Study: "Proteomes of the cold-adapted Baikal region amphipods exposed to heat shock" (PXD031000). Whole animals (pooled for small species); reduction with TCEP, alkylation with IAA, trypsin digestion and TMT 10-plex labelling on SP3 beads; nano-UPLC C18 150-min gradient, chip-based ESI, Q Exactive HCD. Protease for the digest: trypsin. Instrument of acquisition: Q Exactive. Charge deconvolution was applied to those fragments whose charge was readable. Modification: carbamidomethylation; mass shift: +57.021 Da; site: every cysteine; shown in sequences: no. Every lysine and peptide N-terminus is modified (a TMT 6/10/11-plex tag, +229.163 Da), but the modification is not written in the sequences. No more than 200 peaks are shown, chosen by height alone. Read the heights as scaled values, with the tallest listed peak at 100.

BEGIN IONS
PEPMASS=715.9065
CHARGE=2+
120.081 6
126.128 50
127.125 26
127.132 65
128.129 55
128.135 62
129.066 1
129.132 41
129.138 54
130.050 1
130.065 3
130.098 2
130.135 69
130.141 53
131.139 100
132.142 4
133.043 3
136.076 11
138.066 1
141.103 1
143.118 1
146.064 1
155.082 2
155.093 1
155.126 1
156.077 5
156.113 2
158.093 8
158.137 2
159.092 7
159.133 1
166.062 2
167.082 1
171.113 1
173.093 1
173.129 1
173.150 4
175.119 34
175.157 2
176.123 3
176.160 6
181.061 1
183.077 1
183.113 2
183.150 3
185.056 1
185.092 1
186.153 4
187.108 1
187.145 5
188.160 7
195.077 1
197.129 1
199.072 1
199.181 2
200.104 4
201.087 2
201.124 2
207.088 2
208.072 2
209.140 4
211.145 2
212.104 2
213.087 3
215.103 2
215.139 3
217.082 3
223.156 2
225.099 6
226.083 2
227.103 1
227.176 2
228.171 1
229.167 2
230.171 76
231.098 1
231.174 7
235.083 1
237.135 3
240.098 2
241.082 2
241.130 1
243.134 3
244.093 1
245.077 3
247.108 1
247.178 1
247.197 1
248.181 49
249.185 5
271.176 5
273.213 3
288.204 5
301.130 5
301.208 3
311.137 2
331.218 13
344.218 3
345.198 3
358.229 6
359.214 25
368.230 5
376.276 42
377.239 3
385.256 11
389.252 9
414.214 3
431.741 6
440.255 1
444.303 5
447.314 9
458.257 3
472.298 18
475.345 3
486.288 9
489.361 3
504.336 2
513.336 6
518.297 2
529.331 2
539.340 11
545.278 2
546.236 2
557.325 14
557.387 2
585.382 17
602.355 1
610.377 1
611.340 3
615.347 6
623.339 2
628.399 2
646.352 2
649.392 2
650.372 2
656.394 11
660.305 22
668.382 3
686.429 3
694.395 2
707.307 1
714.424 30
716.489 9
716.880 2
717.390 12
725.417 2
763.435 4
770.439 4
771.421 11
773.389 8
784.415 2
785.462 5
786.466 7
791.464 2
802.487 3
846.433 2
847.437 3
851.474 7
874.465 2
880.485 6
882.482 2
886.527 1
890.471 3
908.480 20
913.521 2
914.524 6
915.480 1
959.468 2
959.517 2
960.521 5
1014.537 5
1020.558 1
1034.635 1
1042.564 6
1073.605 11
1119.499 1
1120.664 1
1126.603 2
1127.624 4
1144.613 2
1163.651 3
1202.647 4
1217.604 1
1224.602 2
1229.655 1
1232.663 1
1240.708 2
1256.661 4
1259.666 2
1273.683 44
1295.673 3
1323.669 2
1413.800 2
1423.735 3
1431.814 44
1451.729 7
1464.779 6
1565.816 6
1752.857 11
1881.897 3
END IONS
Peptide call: ELLEAQETIR [high, 99%]
Modified residues: only the fixed ones | Formula: C59[13C]4H108N15[15N]O21 | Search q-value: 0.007 | Neutral mass: 1429.798 Da
Matched peaks:
reporter 126.128
reporter 127.125
reporter 127.132
reporter 128.129
reporter 128.135
reporter 129.132
reporter 129.138
reporter 130.135
reporter 130.141
reporter 131.139
reporter isotope 132.142
y1-NH3 158.093
y1 175.119
y1 isotope 176.123
intact tag 230.171
intact tag isotope 231.174
y2-NH3 271.176
y2 288.204
a1 331.218
b1 359.214
y3 389.252
a2 444.303
b2 472.298
y4 518.297
a3 557.387
b3 585.382
y5 646.352
b5 785.462
y7 846.433
b6 913.521
y8 959.517
b7 1042.564